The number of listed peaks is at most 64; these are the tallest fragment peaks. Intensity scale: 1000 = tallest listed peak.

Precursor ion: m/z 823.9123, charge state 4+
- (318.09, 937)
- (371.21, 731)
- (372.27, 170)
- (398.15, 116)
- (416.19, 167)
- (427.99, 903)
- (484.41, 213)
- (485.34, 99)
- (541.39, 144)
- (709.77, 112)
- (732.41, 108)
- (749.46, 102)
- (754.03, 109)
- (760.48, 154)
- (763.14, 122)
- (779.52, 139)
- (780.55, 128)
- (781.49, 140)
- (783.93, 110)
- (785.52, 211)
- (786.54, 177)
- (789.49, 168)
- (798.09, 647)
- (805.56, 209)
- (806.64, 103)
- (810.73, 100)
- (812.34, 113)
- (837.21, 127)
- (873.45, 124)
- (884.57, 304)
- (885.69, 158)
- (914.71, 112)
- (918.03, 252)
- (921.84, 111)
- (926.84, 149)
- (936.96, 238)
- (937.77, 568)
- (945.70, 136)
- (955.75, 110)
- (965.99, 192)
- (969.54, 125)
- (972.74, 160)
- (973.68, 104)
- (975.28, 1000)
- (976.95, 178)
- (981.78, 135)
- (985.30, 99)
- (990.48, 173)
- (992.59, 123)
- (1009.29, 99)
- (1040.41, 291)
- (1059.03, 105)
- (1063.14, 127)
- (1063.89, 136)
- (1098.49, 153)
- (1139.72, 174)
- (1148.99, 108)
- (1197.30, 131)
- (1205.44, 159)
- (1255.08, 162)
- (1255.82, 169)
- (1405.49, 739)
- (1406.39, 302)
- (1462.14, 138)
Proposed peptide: QAMAAGEKLFDWGGAENLAYATLVDEGIPVR
P(correct): 0.90
Modifications: none; Chemical formula: C147H226N38O46S; Error: -1.0 ppm; Share of listed intensity explained: 23%; Bonds covered: 7 of 30; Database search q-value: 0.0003; Neutral mass: 3291.620 Da; Order not shown by the fragments: Q1-L9, F10-L18, A19-L23, D25-E26, P29-R31
Annotated peaks:
- (318.09, 937) (unknown)
- (371.21, 731) (y(3))
- (372.27, 170) (y(3) isotope)
- (398.15, 116) (unknown)
- (416.19, 167) (unknown)
- (427.99, 903) (unknown)
- (484.41, 213) (y(4))
- (485.34, 99) (unknown)
- (541.39, 144) (y(5))
- (709.77, 112) (unknown)
- (732.41, 108) (unknown)
- (749.46, 102) (unknown)
- (754.03, 109) (unknown)
- (760.48, 154) (unknown)
- (763.14, 122) (unknown)
- (779.52, 139) (unknown)
- (780.55, 128) (unknown)
- (781.49, 140) (unknown)
- (783.93, 110) (unknown)
- (785.52, 211) (y(7))
- (786.54, 177) (unknown)
- (789.49, 168) (unknown)
- (798.09, 647) (unknown)
- (805.56, 209) (unknown)
- (806.64, 103) (unknown)
- (810.73, 100) (unknown)
- (812.34, 113) (unknown)
- (837.21, 127) (unknown)
- (873.45, 124) (unknown)
- (884.57, 304) (y(8))
- (885.69, 158) (y(8) isotope)
- (914.71, 112) (unknown)
- (918.03, 252) (unknown)
- (921.84, 111) (unknown)
- (926.84, 149) (unknown)
- (936.96, 238) (unknown)
- (937.77, 568) (unknown)
- (945.70, 136) (b(18)^2)
- (955.75, 110) (unknown)
- (965.99, 192) (unknown)
- (969.54, 125) (unknown)
- (972.74, 160) (unknown)
- (973.68, 104) (unknown)
- (975.28, 1000) (unknown)
- (976.95, 178) (unknown)
- (981.78, 135) (unknown)
- (985.30, 99) (unknown)
- (990.48, 173) (unknown)
- (992.59, 123) (unknown)
- (1009.29, 99) (unknown)
- (1040.41, 291) (unknown)
- (1059.03, 105) (unknown)
- (1063.14, 127) (unknown)
- (1063.89, 136) (unknown)
- (1098.49, 153) (unknown)
- (1139.72, 174) (b(22)-H2O^2)
- (1148.99, 108) (unknown)
- (1197.30, 131) (y(22)^2)
- (1205.44, 159) (b(23)^2)
- (1255.08, 162) (unknown)
- (1255.82, 169) (unknown)
- (1405.49, 739) (b(27)^2)
- (1406.39, 302) (unknown)
- (1462.14, 138) (unknown)

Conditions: The sample was digested using trypsin. The measurements used LTQ Orbitrap Elite as the mass spectrometer and CID for fragmentation. Fragment masses are of low resolution, good to about 0.5 m/z.